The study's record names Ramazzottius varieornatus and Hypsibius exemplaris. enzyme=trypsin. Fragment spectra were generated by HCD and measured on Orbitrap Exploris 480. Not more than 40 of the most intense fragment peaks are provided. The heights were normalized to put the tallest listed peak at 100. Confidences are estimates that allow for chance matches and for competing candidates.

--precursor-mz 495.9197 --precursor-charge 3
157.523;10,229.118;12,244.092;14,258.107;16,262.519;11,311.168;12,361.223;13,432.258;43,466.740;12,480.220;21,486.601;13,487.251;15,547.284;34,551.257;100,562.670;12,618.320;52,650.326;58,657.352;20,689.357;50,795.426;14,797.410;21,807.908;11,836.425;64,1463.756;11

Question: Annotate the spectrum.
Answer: 229.118: int. EV; 258.107: int. AAD; 361.223: y3+; 432.258: y4+; 480.220: b4+; 547.284: y5+; 551.257: b5+; 618.320: y6+; 650.326: b6+; 689.357: y7+; 836.425: y8+

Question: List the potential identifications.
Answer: HEVNAVFAADAVSR
Reliability: 0.99
Not ruled out: none

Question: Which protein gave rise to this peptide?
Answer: 2-hydroxyacyl-CoA lyase 2 (RvY_15599-1, A0A1D1W3E9, Ramazzottius varieornatus), residues 143 to 156; the same sequence is also encoded elsewhere (other genes: 1).

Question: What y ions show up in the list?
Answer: y3, y4, y5, y6, y7 and y8.